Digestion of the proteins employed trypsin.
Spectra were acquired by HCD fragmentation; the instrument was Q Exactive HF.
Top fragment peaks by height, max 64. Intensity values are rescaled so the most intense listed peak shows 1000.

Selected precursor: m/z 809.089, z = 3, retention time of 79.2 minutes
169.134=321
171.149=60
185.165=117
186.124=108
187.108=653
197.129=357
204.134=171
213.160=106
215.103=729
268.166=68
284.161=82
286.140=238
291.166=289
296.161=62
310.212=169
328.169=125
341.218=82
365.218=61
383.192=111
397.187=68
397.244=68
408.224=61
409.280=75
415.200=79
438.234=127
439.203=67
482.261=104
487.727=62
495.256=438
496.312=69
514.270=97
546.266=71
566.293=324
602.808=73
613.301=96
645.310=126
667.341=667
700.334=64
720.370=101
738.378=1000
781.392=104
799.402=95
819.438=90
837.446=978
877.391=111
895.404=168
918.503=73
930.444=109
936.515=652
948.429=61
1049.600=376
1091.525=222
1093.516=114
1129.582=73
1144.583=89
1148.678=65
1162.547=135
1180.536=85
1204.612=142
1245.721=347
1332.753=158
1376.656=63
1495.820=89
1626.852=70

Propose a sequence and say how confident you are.
DVAPVMSVMYSPVLVVATAGFSGK
Conf.: almost certain, 99%

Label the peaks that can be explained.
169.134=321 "internal-PV-CO"
171.149=60 "?"
185.165=117 "internal-VL-CO"
186.124=108 "y2-H2O"
187.108=653 "a2"
197.129=357 "internal-PV"
204.134=171 "y2"
213.160=106 "internal-VL"
215.103=729 "b2"
268.166=68 "internal-VAP"
284.161=82 "internal-SPV"
286.140=238 "b3"
291.166=289 "y3"
296.161=62 "?"
310.212=169 "internal-PVL"
328.169=125 "internal-PVM"
341.218=82 "?"
365.218=61 "?"
383.192=111 "b4"
397.187=68 "?"
397.244=68 "internal-SPVL"
408.224=61 "?"
409.280=75 "internal-PVLV"
415.200=79 "internal-PVMS"
438.234=127 "y4"
439.203=67 "?"
482.261=104 "b5"
487.727=62 "?"
495.256=438 "y5"
496.312=69 "?"
514.270=97 "internal-PVMSV"
546.266=71 "?"
566.293=324 "y6"
602.808=73 "?"
613.301=96 "b6"
645.310=126 "internal-PVMSVM"
667.341=667 "y7"
700.334=64 "b7"
720.370=101 "y8-H2O"
738.378=1000 "y8"
781.392=104 "b8-H2O"
799.402=95 "b8"
819.438=90 "y9-H2O"
837.446=978 "y9"
877.391=111 "?"
895.404=168 "?"
918.503=73 "y10-H2O"
930.444=109 "b9"
936.515=652 "y10"
948.429=61 "?"
1049.600=376 "y11"
1091.525=222 "?"
1093.516=114 "b10"
1129.582=73 "?"
1144.583=89 "?"
1148.678=65 "y12"
1162.547=135 "?"
1180.536=85 "b11"
1204.612=142 "?"
1245.721=347 "y13"
1332.753=158 "y14"
1376.656=63 "b13"
1495.820=89 "y15"
1626.852=70 "y16"

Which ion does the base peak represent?
mz=738.378; ion=y8; description=the last 8 residues (ATAGFSGK), charge 1+

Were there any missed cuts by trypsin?
No site was missed.

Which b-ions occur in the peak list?
b2, b3, b4, b5, b6, b7, b8, b9, b10, b11 and b13.